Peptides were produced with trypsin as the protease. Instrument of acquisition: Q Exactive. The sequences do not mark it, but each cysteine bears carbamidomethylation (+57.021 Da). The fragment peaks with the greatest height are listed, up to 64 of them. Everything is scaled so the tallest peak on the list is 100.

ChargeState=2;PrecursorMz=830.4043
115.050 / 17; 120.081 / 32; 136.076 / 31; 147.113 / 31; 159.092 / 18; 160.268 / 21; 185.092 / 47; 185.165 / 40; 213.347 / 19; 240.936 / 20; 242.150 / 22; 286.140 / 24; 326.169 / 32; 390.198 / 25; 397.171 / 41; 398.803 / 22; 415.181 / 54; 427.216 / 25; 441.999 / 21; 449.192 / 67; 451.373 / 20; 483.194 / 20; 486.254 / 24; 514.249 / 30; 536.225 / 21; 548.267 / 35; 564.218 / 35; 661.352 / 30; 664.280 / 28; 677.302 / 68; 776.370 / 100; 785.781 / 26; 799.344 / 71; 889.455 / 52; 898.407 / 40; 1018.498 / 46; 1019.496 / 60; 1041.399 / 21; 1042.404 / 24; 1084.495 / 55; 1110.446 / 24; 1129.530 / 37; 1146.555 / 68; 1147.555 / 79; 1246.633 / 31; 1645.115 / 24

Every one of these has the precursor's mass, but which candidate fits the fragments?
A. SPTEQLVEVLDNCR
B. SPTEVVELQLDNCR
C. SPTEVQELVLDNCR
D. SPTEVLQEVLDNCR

Choice C, SPTEVQELVLDNCR. Matched ions (b and y): 7 for A, 8 for B, 11 for C and 9 for D.

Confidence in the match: 99%
Peak identities:
y6: 776.370
y9 M+1: 1147.555
y5: 677.302
y9: 1146.555
y3: 449.192
b4: 415.181
y7: 889.455
b2: 185.092
y8: 1018.498
b4-H2O: 397.171
y9-NH3: 1129.530
y4: 564.218
b5: 514.249
int(PTEV): 427.216
b3: 286.140
a5: 486.254